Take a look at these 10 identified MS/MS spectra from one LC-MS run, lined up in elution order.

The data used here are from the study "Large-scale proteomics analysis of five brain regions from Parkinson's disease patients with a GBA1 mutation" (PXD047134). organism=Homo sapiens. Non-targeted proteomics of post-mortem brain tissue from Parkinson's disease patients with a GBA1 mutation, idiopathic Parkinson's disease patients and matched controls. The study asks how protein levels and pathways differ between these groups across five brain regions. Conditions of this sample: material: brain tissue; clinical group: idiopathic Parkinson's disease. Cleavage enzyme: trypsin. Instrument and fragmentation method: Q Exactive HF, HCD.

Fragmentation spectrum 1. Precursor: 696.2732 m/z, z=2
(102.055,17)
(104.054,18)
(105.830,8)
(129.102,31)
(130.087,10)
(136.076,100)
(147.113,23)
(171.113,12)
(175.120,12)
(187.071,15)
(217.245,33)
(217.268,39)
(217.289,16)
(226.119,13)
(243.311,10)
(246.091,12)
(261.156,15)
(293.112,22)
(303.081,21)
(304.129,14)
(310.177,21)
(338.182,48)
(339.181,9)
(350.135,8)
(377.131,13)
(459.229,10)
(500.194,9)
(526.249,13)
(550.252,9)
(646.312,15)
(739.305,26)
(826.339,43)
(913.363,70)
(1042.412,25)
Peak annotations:
m/z 102.055: a1
m/z 136.076: imm Y
m/z 175.120: y1
m/z 187.071: b2
m/z 293.112: int(YE)
m/z 338.182: y2
m/z 350.135: b3
m/z 739.305: y6
m/z 826.339: y7
m/z 913.363: y8
m/z 1042.412: y9
Peptide candidates: {"EGYESSGNDDYR": "99%"}

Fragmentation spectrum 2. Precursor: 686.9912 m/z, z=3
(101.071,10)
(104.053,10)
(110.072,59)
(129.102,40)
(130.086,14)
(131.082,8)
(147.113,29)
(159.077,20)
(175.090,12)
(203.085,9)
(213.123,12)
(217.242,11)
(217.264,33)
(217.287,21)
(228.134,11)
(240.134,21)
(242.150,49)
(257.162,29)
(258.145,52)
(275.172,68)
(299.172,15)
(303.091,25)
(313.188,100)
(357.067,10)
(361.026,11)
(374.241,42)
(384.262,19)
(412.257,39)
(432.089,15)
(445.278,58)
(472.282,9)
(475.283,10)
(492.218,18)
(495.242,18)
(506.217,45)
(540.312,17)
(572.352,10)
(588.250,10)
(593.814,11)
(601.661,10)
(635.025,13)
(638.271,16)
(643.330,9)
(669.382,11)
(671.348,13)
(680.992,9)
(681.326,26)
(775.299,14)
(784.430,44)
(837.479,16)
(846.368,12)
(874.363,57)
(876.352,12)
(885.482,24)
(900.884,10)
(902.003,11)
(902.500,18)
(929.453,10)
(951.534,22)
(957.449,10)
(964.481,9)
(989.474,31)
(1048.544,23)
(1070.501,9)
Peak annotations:
m/z 101.071: imm Q
m/z 110.072: imm H
m/z 129.102: y1-H2O
m/z 130.086: y1-NH3
m/z 147.113: y1
m/z 506.217: b9^2
m/z 638.271: b11^2
m/z 671.348: y12^2
m/z 680.992: p-H2O^3
m/z 681.326: p-NH3^3
m/z 775.299: b7
m/z 784.430: y7
m/z 846.368: a8
m/z 874.363: b8
m/z 885.482: y8
m/z 1048.544: y9
Peptide candidates: {"C[Carbamidomethyl]RPC[Carbamidomethyl]GSGVHYTPQQNGLK": "90%"}

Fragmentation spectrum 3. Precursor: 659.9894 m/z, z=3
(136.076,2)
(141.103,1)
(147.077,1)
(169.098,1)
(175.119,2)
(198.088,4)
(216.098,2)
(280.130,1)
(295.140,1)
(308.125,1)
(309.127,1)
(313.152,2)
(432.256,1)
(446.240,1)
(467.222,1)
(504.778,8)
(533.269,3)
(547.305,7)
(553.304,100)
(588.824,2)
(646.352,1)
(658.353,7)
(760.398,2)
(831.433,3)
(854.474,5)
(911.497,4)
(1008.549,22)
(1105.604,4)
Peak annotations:
m/z 175.119: y1
m/z 198.088: b2-H2O
m/z 216.098: b2
m/z 446.240: y4
m/z 533.269: y5
m/z 646.352: y6
m/z 760.398: y7
m/z 831.433: y8
Peptide candidates: {"QSSVTSQSQDVANLSSPSR": "90%"}
Another precursor seems to contribute: GSAPPGPVPEGSIR (2+, m/z 660.85): b4 313.152, y4 432.256, b6 467.222, y6 658.353, y8 854.474, y9 911.497, y10 1008.549, y11 1105.604

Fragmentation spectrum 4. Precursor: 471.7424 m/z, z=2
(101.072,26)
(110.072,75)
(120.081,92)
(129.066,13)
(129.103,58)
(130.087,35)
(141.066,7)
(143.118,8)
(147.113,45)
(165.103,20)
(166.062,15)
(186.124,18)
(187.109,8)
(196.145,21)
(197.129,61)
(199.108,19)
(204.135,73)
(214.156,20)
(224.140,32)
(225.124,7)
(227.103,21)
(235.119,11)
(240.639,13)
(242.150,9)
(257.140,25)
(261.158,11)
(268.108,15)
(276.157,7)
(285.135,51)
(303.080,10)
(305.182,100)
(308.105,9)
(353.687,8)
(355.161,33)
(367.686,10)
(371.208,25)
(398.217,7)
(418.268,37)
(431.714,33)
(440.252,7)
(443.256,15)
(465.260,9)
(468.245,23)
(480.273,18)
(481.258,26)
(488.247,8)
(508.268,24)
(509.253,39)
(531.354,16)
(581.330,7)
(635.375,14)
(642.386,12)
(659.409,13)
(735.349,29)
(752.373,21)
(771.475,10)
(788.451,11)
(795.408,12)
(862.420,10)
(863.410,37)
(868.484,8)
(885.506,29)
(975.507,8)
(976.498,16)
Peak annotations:
m/z 120.081: imm F
m/z 129.103: y1-H2O
m/z 130.087: y1-NH3
m/z 147.113: y1
m/z 276.157: y2
m/z 308.105: b2
m/z 635.375: y5
m/z 795.408: y6
Peptide candidates: {"FC[Carbamidomethyl]FLVEK": "90%"}
Another precursor seems to contribute: QLFHPEQLITGK (3+, m/z 470.93): y2 204.135, b2 242.150, y3 305.182, y4 418.268, y5 531.354, y6 659.409, b6 752.373, y7 788.451, y8 885.506

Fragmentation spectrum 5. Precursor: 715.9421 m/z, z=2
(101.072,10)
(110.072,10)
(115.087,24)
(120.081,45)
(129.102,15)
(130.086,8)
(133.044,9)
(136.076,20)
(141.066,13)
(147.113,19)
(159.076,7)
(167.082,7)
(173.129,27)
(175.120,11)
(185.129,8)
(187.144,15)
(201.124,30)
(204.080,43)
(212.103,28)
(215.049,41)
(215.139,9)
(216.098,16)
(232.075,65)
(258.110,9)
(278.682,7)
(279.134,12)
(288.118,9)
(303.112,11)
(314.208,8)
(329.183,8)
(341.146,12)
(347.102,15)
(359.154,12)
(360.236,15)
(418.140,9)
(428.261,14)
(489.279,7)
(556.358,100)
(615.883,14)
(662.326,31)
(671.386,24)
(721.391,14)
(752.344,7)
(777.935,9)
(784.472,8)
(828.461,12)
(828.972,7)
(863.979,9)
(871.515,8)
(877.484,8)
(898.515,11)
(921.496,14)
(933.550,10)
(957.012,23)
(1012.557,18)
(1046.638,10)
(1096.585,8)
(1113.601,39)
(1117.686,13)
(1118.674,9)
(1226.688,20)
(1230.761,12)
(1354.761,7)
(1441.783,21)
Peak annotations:
m/z 120.081: imm F
m/z 129.102: y1-H2O
m/z 130.086: y1-NH3
m/z 147.113: y1
m/z 173.129: a2
m/z 201.124: b2
m/z 314.208: b3
m/z 615.883: y11^2
m/z 933.550: y8
m/z 1046.638: y9
m/z 1117.686: y10
m/z 1230.761: y11
Peptide candidates: {"TVLAISRPFISVK": "90%"}

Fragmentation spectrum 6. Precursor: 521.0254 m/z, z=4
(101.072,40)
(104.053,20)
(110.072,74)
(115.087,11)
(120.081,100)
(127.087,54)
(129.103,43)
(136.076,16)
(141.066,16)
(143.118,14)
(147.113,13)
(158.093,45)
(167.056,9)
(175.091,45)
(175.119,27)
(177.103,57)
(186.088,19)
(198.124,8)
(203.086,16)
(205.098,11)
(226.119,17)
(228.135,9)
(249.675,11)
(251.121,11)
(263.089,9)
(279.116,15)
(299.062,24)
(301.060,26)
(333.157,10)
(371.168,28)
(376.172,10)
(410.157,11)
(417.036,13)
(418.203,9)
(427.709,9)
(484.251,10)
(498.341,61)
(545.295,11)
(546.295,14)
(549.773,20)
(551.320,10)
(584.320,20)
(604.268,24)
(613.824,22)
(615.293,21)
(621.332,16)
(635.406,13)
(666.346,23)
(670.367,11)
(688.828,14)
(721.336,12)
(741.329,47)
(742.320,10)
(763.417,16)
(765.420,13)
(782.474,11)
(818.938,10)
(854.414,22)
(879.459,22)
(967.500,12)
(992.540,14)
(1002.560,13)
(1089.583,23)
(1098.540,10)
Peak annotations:
m/z 120.081: imm F
m/z 129.103: y1-H2O
m/z 147.113: y1
m/z 177.103: a2
m/z 205.098: b2
m/z 551.320: y4
m/z 666.346: y5
m/z 721.336: b6
m/z 765.420: y6
m/z 879.459: y7
m/z 992.540: y8
Peptide candidates: {"GFLKDC[Carbamidomethyl]PTGILNVDEFKK": "90%"}
Another precursor seems to contribute: NAFMMLIHADQDR (3+, m/z 521.25): y1 175.119, b2 186.088, b3 333.157, y3 418.203, y5 604.268, y6 741.329, y7 854.414, y8 967.500, y9 1098.540

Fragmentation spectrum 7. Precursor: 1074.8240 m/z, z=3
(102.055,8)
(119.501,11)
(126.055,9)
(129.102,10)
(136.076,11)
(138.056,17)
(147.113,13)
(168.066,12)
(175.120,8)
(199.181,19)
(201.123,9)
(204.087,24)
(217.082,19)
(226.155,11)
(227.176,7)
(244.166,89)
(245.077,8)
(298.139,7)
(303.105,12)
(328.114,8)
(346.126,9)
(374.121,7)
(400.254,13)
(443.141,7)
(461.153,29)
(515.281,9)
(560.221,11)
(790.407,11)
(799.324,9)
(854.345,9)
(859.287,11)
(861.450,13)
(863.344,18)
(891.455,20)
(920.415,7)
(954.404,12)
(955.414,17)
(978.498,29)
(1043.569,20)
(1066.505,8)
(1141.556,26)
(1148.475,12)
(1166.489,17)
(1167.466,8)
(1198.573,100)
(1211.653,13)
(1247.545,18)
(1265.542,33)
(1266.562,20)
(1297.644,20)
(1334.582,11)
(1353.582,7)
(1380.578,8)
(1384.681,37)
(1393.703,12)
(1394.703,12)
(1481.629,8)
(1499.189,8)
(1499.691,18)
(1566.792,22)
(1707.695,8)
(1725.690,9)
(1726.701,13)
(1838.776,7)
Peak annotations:
m/z 102.055: a1
m/z 129.102: y1-H2O
m/z 136.076: imm Y
m/z 147.113: y1
m/z 201.123: int(IS)
m/z 217.082: b2
m/z 226.155: y2-H2O
m/z 244.166: y2
m/z 245.077: int(ED)
m/z 328.114: b3-H2O
m/z 346.126: b3
m/z 374.121: int(EED)
m/z 400.254: y4
m/z 461.153: int(SEED)
m/z 515.281: y5
m/z 790.407: y7
m/z 854.345: b15-H2O^2
m/z 859.287: b7
m/z 863.344: b15^2
m/z 891.455: y8
m/z 954.404: b17-H2O^2
m/z 978.498: y9
m/z 1141.556: y10
m/z 1148.475: b10-H2O
m/z 1166.489: b10
m/z 1198.573: y11
m/z 1247.545: b11-H2O
m/z 1265.542: b11
m/z 1297.644: y12
m/z 1334.582: b12-H2O
m/z 1384.681: y13
m/z 1481.629: b13
m/z 1707.695: b15-H2O
m/z 1725.690: b15
m/z 1726.701: b15 M+1
m/z 1838.776: b16
Peptide candidates: {"ESETC[Carbamidomethyl]DHPPIVSEEDISVGYSTFQDGVPK": "99%"}

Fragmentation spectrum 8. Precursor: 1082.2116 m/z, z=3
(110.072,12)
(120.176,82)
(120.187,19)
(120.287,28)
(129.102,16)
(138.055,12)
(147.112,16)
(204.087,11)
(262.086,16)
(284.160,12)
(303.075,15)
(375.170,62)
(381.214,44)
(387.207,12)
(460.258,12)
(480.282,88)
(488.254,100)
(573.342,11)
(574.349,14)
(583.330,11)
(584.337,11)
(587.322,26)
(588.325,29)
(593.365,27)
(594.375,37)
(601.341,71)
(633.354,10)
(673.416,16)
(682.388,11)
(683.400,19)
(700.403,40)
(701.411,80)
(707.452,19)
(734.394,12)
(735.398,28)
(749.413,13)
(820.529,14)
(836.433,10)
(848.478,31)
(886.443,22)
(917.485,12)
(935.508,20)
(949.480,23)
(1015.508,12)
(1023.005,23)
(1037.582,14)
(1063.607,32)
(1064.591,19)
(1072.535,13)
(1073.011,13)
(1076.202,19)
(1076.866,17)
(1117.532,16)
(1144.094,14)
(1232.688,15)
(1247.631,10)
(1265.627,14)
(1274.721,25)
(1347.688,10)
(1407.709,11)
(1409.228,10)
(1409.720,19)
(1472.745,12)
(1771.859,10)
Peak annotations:
m/z 110.072: imm H
m/z 129.102: y1-H2O
m/z 147.112: y1
m/z 284.160: b3-H2O
m/z 588.325: y11^2
m/z 633.354: y6
m/z 836.433: y16^2
m/z 949.480: y18^2
m/z 1015.508: y28^3
m/z 1023.005: y19^2
m/z 1072.535: b10
m/z 1076.202: p-H2O^3
m/z 1232.688: y12
m/z 1265.627: y23^2
m/z 1347.688: b12
m/z 1407.709: y26^2
m/z 1409.720: y14-NH3
Peptide candidates: {"LSTEGNLEDLKFPENMGHGSTIQLSANTLK": "90%"}

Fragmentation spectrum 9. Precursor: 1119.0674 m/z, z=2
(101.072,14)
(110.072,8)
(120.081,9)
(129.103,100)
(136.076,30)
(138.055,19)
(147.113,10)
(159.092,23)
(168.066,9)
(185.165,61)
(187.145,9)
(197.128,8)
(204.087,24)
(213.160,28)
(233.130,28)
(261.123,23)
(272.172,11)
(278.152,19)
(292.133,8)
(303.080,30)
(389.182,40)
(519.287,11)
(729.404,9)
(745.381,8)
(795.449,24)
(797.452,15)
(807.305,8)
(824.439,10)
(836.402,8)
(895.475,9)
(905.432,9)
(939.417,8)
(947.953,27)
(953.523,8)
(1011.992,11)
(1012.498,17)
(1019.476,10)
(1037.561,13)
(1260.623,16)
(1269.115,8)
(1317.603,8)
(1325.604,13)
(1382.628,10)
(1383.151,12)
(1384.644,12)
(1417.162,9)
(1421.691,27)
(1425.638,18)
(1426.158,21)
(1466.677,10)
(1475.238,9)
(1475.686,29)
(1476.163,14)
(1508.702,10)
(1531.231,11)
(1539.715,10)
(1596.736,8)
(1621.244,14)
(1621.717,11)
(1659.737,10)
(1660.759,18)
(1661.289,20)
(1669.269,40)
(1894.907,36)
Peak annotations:
m/z 101.072: imm Q
m/z 120.081: imm F
m/z 129.103: y1-H2O
m/z 147.113: y1
m/z 187.145: a2
m/z 197.128: b2-H2O
m/z 261.123: y2-NH3
m/z 278.152: y2
m/z 519.287: y4
m/z 729.404: b7
m/z 895.475: b9-H2O
m/z 947.953: y17^2
m/z 1011.992: y18^2
m/z 1012.498: y18^2 M+1
m/z 1421.691: y12
m/z 1508.702: y13
m/z 1894.907: y17
Peptide candidates: {"TLKPGTMSPESFLEEAQIMK": "90%"}

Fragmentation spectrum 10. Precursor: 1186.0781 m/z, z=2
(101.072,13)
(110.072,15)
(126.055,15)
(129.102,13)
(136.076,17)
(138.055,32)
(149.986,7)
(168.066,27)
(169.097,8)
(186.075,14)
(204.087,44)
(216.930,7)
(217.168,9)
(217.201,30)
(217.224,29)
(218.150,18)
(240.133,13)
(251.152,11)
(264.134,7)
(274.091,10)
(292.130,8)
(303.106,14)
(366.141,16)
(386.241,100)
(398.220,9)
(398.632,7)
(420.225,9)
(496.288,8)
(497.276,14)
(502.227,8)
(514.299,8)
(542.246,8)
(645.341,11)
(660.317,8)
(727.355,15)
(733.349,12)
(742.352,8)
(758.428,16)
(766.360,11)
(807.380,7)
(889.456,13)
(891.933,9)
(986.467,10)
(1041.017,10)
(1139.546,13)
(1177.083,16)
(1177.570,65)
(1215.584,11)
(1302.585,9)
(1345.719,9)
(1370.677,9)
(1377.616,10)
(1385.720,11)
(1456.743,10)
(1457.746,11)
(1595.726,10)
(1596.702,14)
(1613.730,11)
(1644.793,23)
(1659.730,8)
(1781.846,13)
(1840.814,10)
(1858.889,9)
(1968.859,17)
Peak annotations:
m/z 101.072: a1
m/z 110.072: imm H
m/z 129.102: y1-H2O
m/z 136.076: imm Y
m/z 169.097: int(PA)
m/z 218.150: y2
m/z 240.133: int(PAA)
m/z 264.134: a2
m/z 292.130: b2
m/z 386.241: y4
m/z 497.276: y5-NH3
m/z 502.227: b5-NH3
m/z 514.299: y5
m/z 645.341: y6
m/z 660.317: b13^2
m/z 727.355: b7
m/z 758.428: y7
m/z 766.360: b8-H2O
m/z 807.380: b15^2
m/z 889.456: y8
m/z 986.467: b10
m/z 1139.546: b12-NH3
m/z 1177.083: p-H2O^2
m/z 1177.570: p-NH3^2
m/z 1215.584: y10
m/z 1302.585: b13-NH3
m/z 1385.720: y12
m/z 1456.743: y13
m/z 1457.746: y13 M+1
m/z 1595.726: b15-H2O
m/z 1596.702: b15-NH3
m/z 1613.730: b15
m/z 1644.793: y15
m/z 1781.846: y16
m/z 1840.814: b17-NH3
m/z 1968.859: b18-NH3
Peptide candidates: {"QYVGAAHGMAGIYYMLMQPAAK": "99%"}